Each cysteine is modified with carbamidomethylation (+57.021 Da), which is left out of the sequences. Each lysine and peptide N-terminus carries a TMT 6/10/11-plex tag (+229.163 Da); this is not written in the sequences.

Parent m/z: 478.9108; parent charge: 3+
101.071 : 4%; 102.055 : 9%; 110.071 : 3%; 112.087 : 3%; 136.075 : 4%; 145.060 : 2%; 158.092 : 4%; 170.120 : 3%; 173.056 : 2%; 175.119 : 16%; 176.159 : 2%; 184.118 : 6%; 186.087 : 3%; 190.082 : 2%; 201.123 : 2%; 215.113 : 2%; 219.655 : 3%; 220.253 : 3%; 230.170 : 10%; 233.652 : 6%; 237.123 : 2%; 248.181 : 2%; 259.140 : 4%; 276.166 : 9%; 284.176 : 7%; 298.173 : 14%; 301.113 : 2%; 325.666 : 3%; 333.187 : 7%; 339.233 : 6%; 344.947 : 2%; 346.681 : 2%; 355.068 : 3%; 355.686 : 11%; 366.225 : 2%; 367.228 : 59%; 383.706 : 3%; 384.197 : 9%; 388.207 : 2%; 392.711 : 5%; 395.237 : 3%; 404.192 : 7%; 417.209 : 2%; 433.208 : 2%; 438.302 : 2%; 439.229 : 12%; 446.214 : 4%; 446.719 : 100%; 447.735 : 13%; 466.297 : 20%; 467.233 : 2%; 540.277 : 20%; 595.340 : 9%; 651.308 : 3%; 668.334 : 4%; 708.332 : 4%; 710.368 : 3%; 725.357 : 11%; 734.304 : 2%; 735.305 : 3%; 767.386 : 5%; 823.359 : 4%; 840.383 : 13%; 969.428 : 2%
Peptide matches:
  HVEN(+0.98)GQTYTR (99%)
Mods: deamidation on N4; Formula: C58[13C]4H96N17[15N]O21; Monoisotopic mass: 1433.7102 Da; Intensity explained: 62%; Bonds covered: 9 of 9; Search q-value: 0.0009
Peak assignments:
101.071	Imm-Q
102.055	Imm-E
110.071	Imm-H
112.087	Imm-R-NH3
136.075	Imm-Y
145.060	int. N(+0.98)G-CO
158.092	y1-NH3
173.056	int. N(+0.98)G
175.119	y1
184.118	b1 2+
186.087	int. GQ
230.170	cleaved tag
233.652	b2 2+
259.140	y2-NH3
276.166	y2
298.173	b3 2+
301.113	int. N(+0.98)GQ
325.666	y5-H2O 2+
339.233	a1
346.681	b4-H2O 2+
355.686	b4 2+
367.228	b1
384.197	b5 2+
438.302	a2
439.229	y3
466.297	b2
540.277	y4
595.340	b3
651.308	y5-NH3
668.334	y5
708.332	y6-NH3
710.368	b4
725.357	y6
767.386	b5
823.359	y7-NH3
840.383	y7
969.428	y8

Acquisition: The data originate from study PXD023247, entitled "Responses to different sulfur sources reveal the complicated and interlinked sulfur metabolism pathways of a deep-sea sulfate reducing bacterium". The sample originates from Oceanidesulfovibrio marinus. Conditions of this sample: run type: fraction series; strain: CS1; material: cells. The sample was digested using trypsin. Tandem mass spectra were obtained on Q Exactive Plus by means of HCD fragmentation.